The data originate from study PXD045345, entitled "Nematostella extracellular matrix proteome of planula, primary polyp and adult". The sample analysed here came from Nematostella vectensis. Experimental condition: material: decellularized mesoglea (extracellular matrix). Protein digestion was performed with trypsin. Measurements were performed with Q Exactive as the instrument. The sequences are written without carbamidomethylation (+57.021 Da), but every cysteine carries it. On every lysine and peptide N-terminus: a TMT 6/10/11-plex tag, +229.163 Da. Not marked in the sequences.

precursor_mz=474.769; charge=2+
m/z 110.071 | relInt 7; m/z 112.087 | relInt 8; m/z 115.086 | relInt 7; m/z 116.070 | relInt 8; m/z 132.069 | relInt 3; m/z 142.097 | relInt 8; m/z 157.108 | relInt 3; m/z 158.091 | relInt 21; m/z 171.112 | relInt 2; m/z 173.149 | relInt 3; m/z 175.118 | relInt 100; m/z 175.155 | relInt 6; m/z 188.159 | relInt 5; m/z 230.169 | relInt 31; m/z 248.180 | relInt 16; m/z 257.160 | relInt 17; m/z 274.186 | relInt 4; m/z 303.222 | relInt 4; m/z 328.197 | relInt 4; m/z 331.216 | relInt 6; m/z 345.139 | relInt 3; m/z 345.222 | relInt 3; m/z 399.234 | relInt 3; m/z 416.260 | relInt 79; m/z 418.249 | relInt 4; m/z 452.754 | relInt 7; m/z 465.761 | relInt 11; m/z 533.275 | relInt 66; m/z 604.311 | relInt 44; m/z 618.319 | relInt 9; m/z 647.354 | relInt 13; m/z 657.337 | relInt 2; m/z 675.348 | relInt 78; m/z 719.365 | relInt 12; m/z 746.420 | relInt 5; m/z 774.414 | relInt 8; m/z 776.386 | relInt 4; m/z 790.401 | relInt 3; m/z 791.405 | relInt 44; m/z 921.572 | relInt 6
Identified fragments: 175.118 y1 +R, 274.186 y2 +V, 345.222 y3 +A, 416.260 y4 +A, 618.319 y6 +SD, 331.216 b1 +T, 418.249 b2 +S, 533.275 b3 +D, 604.311 b4 +A, 675.348 b5 +A, 774.414 b6 +V, 157.108 y1-H2O, 158.091 y1-NH3, 257.160 y2-NH3, 328.197 y3-NH3, 399.234 y4-NH3, 657.337 b5-H2O, 303.222 a1, 647.354 a5, 746.420 a6, 465.761 precursor-H2O 2+, 171.112 int(AV), 345.139 int(SDAA), 112.087 imm(R-NH3), 230.169 intact tag
Proposed sequence: TSDAAVR, probability 0.99
Mods: only the fixed ones
Share of listed intensity explained: 79%
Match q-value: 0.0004
Protein match: Uncharacterized protein (NEMVEDRAFT_v1g203803, A7RXZ1)
Taxon: Nematostella vectensis
Precursor neutral mass: 947.523 Da
Stretches of unproven order: none